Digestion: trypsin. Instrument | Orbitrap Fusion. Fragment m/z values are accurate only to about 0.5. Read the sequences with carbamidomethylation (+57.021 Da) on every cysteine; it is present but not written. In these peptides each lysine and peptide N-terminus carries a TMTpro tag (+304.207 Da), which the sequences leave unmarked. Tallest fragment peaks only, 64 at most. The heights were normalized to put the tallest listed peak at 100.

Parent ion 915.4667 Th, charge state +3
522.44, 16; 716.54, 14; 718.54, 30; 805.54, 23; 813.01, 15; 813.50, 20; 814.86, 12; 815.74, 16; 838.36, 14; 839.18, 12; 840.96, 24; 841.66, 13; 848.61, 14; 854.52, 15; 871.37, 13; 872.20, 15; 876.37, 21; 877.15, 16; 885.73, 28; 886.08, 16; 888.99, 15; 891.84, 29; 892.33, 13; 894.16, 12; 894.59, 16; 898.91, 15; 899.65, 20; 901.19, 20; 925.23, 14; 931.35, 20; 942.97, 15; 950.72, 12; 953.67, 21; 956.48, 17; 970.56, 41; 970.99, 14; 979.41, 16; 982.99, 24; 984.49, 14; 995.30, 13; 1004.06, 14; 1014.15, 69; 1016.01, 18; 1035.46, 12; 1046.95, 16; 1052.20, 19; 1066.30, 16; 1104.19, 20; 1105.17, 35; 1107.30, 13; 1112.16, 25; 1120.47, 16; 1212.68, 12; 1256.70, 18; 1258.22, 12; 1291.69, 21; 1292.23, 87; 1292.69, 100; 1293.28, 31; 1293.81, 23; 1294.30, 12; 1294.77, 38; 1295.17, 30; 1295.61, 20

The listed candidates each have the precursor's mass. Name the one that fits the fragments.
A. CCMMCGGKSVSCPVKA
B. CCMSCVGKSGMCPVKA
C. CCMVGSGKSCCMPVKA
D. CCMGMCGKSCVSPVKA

The peptide is CCMGMCGKSCVSPVKA (D).

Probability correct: 95%
Peak labels:
mz,ion
522.44,y2 +KA
718.54,y4 +PV
805.54,y5 +S
901.19,y11(2+)
995.30,y13(2+) +GM
813.50,b4
840.96,b9(2+)
970.56,b11(2+) +CV
1014.15,b12(2+) +S
1112.16,b14(2+) +PV